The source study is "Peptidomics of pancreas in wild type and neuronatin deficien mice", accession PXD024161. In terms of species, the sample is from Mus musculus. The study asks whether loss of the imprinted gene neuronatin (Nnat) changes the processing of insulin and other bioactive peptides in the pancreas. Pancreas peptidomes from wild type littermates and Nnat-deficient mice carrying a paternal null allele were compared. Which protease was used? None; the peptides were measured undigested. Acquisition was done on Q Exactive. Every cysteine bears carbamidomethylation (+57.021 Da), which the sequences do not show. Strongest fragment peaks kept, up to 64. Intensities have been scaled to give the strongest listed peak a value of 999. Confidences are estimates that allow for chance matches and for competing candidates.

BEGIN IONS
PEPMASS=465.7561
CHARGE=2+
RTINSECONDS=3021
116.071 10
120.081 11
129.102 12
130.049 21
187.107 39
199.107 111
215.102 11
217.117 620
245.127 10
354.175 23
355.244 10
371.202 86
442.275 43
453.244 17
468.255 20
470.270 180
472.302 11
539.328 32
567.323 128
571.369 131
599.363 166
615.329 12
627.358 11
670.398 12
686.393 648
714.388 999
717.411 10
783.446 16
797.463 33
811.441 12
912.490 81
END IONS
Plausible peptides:
* DVRVPFPT (99%)
Mods: none | Error: +0.6 ppm | Intensity explained: 86% | Backbone bonds with an ion: 6 of 7 | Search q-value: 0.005 | Protein: Carboxypeptidase A1 (Cpa1, Q7TPZ8) | Protein's organism: Mus musculus | Observed mass: 929.498 Da | Residues the ladder does not order: D1-V2
Marked peaks: 217.117 is y2 | 215.102 is b2 | 371.202 is b3 | 470.270 is b4 | 567.323 is b5 | 714.388 is b6 | 811.441 is b7 | 199.107 is y2-H2O | 797.463 is y7-H2O | 354.175 is b3-NH3 | 453.244 is b4-NH3 | 187.107 is a2 | 442.275 is a4 | 539.328 is a5 | 686.393 is a6 | 783.446 is a7 | 245.127 is int(PF) | 355.244 is int(VRV) | 120.081 is F immonium